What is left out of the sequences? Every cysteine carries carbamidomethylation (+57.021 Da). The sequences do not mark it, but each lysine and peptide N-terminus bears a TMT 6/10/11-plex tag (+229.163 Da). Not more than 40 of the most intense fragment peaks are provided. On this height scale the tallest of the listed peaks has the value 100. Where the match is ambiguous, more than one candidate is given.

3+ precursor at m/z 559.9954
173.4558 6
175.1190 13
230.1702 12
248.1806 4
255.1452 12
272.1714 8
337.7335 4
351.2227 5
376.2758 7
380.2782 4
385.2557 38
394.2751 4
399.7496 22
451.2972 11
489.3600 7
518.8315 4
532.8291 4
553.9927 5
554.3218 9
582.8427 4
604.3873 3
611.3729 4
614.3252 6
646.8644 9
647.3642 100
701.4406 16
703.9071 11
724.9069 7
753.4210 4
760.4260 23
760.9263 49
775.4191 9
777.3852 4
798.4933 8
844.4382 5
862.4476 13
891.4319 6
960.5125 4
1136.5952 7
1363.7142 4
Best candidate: SKINYGGDIPR (prob. 0.99)
Modifications: only the fixed ones
Molecular formula: C69[13C]8H126N18[15N]2O21
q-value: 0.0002
Taxon: Homo sapiens
Measured neutral mass: 1676.964 Da
Ions assigned: 175.12 -> y1 | 272.17 -> y2 | 385.26 -> y3 | 614.33 -> y6 | 777.39 -> y7 | 891.43 -> y8 | 337.73 -> b2++ | 394.28 -> b3++ | 451.30 -> b4++ | 532.83 -> b5++ | 647.36 -> b8++ | 703.91 -> b9++ | 255.15 -> y2-NH3 | 553.99 -> prec-H2O+++ | 554.32 -> prec-NH3+++ | 230.17 -> cleaved tag

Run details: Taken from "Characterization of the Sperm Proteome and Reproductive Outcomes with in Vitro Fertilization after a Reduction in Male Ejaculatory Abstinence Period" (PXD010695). In terms of species, the sample is from Homo sapiens. Experimental condition: material: sperm from semen; clinical group: normal. The digesting enzyme was trypsin. Run on Orbitrap Fusion, fragmented with HCD.